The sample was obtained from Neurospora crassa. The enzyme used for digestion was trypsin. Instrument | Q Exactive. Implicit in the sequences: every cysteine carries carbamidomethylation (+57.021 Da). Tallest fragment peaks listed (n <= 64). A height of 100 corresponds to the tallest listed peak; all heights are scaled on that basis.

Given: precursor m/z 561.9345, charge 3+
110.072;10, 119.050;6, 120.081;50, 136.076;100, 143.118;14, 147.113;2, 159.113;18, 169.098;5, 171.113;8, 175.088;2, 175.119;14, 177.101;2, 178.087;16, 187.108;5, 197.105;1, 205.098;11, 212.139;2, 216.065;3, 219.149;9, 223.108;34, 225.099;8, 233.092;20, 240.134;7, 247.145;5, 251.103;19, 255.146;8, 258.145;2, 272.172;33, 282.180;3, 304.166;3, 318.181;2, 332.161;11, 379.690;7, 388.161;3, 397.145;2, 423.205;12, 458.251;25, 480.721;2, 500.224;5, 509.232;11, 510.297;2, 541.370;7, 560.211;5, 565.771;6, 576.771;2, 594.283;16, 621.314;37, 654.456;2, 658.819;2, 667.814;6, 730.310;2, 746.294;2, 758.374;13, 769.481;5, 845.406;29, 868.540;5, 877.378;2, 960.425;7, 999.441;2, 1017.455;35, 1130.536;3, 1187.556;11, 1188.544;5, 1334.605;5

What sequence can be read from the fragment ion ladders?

Precursor record: m/z 561.9345 | charge 3+ | neutral mass 1682.782 Da.

From the C-terminus, the y series, with water plus one proton (19.018) as its origin:
y1 175.119: +156.101 = R
y2 272.172: +97.053 = P
y3 458.251: +186.079 = W
y4 621.314: +163.063 = Y
y5 758.374: +137.060 = H
y6 845.406: +87.032 = S
y7 960.425: +115.019 = D
y8 1017.455: +57.030 = G
y9 1130.536: +113.081 = L/I
y10 1187.556: +57.020 = G
Step from the final y ion to the whole peptide (MH+): 496.23 = an unassigned stretch

Combined: <gap 496.23>GLGDSHYWPR. These steps give only the mass of each gap. Read L as L or I.

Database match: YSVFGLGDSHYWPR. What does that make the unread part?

496.23: YSVF, 496.232 by calculation
The peptide's calculated mass is 1682.784 Da.

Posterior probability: 99%
Explained peaks: imm. Y 136.08, imm. F 120.08, y4 621.31, y8 1017.46, a2 223.11, y2 272.17, y6 845.41, y3 458.25, b2-18 233.09, b2 251.10, SV-28 internal 159.11, y10^2 594.28, y1 175.12, GL-28 internal 143.12, y5 758.37, y6^2 423.21, y10 1187.56, b3-18 332.16, FG internal 205.10, y8^2 509.23, imm. H 110.07, VF-28 internal 219.15, GL internal 171.11, SH internal 225.10, y2-17 255.15, y5^2 379.69, y7 960.43, y9^2 565.77, y11^2 667.81, VF internal 247.15, SV internal 187.11, SV-18 internal 169.10, y8-18^2 500.22, VFG internal 304.17, y9 1130.54, SHY internal 388.16, FG-28 internal 177.10, y7^2 480.72, y8-18 999.44, GDSH internal 397.15, FGL internal 318.18, y11-18^2 658.82, SH-28 internal 197.11